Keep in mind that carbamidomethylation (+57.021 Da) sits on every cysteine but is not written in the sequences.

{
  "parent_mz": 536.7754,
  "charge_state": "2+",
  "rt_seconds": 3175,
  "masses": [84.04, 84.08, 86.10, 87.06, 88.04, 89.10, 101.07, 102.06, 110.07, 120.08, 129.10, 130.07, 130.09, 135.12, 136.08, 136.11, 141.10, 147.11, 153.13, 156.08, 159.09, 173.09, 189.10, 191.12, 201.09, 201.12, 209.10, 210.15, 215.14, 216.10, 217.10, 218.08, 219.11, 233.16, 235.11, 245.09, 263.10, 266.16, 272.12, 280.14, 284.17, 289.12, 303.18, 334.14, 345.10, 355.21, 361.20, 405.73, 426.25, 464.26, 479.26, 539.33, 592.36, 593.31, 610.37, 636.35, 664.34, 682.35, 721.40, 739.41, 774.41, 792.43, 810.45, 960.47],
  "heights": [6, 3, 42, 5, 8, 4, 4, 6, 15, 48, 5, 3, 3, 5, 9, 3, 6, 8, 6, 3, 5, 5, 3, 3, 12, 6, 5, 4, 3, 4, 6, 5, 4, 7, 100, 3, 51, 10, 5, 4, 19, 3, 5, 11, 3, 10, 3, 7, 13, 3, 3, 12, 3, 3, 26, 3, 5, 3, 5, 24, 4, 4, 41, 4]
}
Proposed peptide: N[Deamidated]FAEALAAHK - secure, 99%
Mods: deamidation on N1
Precursor error: +1.2 ppm
Cleavages seen: 9 of 9
Source protein: Protein disulfide-isomerase (P4HB, P07237)
Taxon: Homo sapiens
Stretches of unproven order: none
Identified fragments: 84.04 = E-H2O immonium; 84.08 = K-NH3 immonium; 86.10 = L/I immonium; 88.04 = a1; 102.06 = E immonium; 110.07 = H immonium; 120.08 = F immonium; 129.10 = y1-H2O; 130.09 = y1-NH3; 147.11 = y1; 173.09 = int AE-CO; 191.12 = int FA-CO; 201.09 = int AE; 209.10 = int AH; 219.11 = int FA; 235.11 = a2; 245.09 = b2-H2O; 263.10 = b2; 266.16 = y2-H2O; 272.12 = int AEA; 280.14 = int AAH; 284.17 = y2; 334.14 = b3; 355.21 = y3; 361.20 = y7-H2O^2; 405.73 = y8^2; 426.25 = y4; 479.26 = y9^2; 539.33 = y5; 610.37 = y6; 721.40 = y7-H2O; 739.41 = y7; 792.43 = y8-H2O; 810.45 = y8

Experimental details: The biological material was derived from Homo sapiens. Acquired with HCD fragmentation.